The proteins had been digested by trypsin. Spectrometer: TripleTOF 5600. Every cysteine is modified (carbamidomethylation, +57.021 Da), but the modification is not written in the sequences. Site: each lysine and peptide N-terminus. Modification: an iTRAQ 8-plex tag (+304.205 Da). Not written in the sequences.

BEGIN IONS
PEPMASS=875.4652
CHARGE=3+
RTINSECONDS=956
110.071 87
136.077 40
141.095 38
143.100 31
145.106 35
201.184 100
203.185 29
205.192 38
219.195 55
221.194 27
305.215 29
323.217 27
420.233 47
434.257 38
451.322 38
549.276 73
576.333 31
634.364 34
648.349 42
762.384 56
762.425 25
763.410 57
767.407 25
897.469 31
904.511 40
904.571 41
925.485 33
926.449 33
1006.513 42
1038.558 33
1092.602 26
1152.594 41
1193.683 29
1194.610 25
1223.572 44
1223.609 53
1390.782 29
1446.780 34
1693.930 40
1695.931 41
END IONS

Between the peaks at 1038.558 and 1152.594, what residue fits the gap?
The separation is 114.036, consistent with asparagine (N) at residue mass 114.043.

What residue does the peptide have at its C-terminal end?
Lysine (K)

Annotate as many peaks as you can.
110.071 (H immonium), 136.077 (Y immonium), 305.215 (cleaved tag), 434.257 (b1+), 451.322 (y1+), 549.276 (b2+), 648.349 (b3+), 762.384 (b4+), 1038.558 (b6+), 1092.602 (y8+), 1152.594 (b7+), 1193.683 (y9+), 1223.609 (b8+)

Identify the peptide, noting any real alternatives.
EDVNYINAHATSTPAGDLK
Confidence in the match: secure

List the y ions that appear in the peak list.
y1, y8 and y9.

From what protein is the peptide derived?
beta-ketoacyl-[acyl-carrier-protein] synthase I (Ahy_A01g001737, A0A445EPL9), residues 442 to 460; the same sequence is also encoded elsewhere (other genes: 4).

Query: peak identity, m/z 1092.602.
m/z 1092.602: y8+, the last 8 residues (STPAGDLK), charge 1+.

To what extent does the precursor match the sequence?
Expected m/z 875.4640; deviation +1.3 ppm.